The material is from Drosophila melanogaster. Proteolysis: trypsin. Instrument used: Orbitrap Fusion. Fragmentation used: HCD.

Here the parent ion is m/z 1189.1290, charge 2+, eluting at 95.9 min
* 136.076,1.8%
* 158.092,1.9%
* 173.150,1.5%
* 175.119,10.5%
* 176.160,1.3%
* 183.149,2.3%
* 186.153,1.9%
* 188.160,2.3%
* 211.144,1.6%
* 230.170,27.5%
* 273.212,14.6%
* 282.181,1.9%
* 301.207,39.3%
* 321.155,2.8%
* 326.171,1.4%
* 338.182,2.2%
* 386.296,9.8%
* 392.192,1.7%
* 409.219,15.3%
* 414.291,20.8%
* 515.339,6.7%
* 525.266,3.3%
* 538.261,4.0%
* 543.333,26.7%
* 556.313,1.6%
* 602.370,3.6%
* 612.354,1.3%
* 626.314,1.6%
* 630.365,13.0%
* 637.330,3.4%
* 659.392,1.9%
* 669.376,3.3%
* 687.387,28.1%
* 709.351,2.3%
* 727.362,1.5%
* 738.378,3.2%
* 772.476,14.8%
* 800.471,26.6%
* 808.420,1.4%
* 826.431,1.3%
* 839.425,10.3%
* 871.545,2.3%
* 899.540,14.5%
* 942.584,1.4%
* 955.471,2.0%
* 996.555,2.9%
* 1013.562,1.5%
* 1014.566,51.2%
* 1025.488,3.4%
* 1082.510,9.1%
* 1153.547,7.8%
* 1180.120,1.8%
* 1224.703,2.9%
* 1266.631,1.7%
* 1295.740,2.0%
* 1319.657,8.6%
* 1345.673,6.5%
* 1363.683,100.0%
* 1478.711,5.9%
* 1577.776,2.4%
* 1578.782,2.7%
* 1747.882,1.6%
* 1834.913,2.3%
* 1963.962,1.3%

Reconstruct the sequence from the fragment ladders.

The precursor appears at m/z 1189.1290 with charge 2+; its neutral mass is 2376.243 Da.

Starting from water plus a proton (19.018), the y series reads from the C-terminus:
y1 175.119: +156.101 = R
y2 338.182: +163.063 = Y
y3 409.219: +71.037 = A
y4 538.261: +129.042 = E
y5 637.330: +99.069 = V
y6 738.378: +101.048 = T
y7 839.425: +101.047 = T
y(n) 1025.488: +186.063 = a gap that could be W, or A + D, or E + G
y(n) 1082.510: +57.022 = G
y(n) 1153.547: +71.037 = A
y(n) 1266.631: +113.084 = L/I
y(n) 1363.683: +97.052 = P
y(n) 1478.711: +115.028 = D
y(n) 1577.776: +99.065 = V
y(n) 1747.882: +170.106 = a gap that could be A + V, or G + L/I
y(n) 1834.913: +87.031 = S
y(n) 1963.962: +129.049 = E
Difference between MH+ and the last y ion: 413.29 = a gap that could be A + L/I, after taking off the terminal +229.16

b series, N-terminal residue first, counted from a proton (1.007):
b1 301.207: +300.200 = A with the terminal +229.16
b2 414.291: +113.084 = L/I
b3 543.333: +129.042 = E
b4 630.365: +87.032 = S
b5 687.387: +57.022 = G
b6 800.471: +113.084 = L/I
b7 899.540: +99.069 = V
b8 1014.566: +115.026 = D
b10 1224.703: +210.137 = a gap that could be L/I + P
b11 1295.740: +71.037 = A

So far the sequence reads [TMT6plex]-ALESGLVDPLAG[gap 186.063]TTVEAYR, with masses in place of the unread parts. Read L as L or I.

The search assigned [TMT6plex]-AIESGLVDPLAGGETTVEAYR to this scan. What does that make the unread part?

186.063 Da is GE, whose residues add up to 186.064.
The peptide's calculated mass is 2376.238 Da.

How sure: 0.99
Ion assignments: immonium Y = 136.076 | y1-NH3 = 158.092 | y1 = 175.119 | int(PL-CO) = 183.149 | int(PL) = 211.144 | tag ion = 230.170 | a1 = 273.212 | int(PLA) = 282.181 | b1 = 301.207 | y2-NH3 = 321.155 | int(DPL) = 326.171 | y2 = 338.182 | a2 = 386.296 | y3-NH3 = 392.192 | y3 = 409.219 | b2 = 414.291 | a3 = 515.339 | int(PLAGGE) = 525.266 | y4 = 538.261 | b3 = 543.333 | a4 = 602.370 | b4-H2O = 612.354 | b4 = 630.365 | y5 = 637.330 | a5 = 659.392 | b5-H2O = 669.376 | b5 = 687.387 | y6 = 738.378 | a6 = 772.476 | b6 = 800.471 | y7 = 839.425 | a7 = 871.545 | b7 = 899.540 | b8-H2O = 996.555 | b8 = 1014.566 | y9 = 1025.488 | y10 = 1082.510 | y11 = 1153.547 | precursor-H2O^2 = 1180.120 | b10 = 1224.703 | y12 = 1266.631 | b11 = 1295.740 | y13-H2O = 1345.673 | y13 = 1363.683 | y14 = 1478.711 | y15 = 1577.776 | y15 M+1 = 1578.782 | y17 = 1747.882 | y18 = 1834.913 | y19 = 1963.962